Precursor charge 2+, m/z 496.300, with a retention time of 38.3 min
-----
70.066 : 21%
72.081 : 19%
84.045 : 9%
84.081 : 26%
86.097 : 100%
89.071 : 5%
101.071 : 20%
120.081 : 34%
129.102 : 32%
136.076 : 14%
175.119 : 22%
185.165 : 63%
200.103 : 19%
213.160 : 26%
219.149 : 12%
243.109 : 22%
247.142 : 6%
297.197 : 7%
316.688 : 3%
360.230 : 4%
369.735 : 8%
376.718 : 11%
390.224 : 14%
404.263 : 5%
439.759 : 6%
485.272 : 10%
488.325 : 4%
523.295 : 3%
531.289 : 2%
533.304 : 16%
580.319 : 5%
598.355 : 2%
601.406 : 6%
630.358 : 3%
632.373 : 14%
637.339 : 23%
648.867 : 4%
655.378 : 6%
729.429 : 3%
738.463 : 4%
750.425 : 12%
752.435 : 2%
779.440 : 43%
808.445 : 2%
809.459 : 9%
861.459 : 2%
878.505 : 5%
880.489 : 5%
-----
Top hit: IVFVETKR
Reliability: very strong
Other contenders: none in contention
Calculated mass: 990.5862 Da
Intensity explained: 62%
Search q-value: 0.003
Protein: Probable ATP-dependent RNA helicase DDX5 (Ddx5, Q61656)
Location: 345-352
Residues the ladder does not order: T6-K7
Assignments:
- 175.119: y1
- 404.263: y3
- 533.304: y4
- 632.373: y5
- 316.688: y5++
- 779.440: y6
- 390.224: y6++
- 878.505: y7
- 439.759: y7++
- 213.160: b2
- 360.230: b3
- 185.165: a2
- 219.149: VF-CO internal
- 247.142: VF internal
- 72.081: Imm-V
- 84.045: Imm-E-H2O
- 84.081: Imm-K-NH3
- 86.097: Imm-L/I
- 120.081: Imm-F

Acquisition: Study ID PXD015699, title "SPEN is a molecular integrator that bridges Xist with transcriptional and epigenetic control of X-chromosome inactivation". The origin of the sample is Mus musculus. Nuclear extracts from 50 million cells, sonication and Benzonase digestion, overnight GFP-trap magnetic agarose immunoprecipitation, five washes. Proteolysis was carried out with trypsin. Which instrument and fragmentation? Q Exactive HF-X and HCD.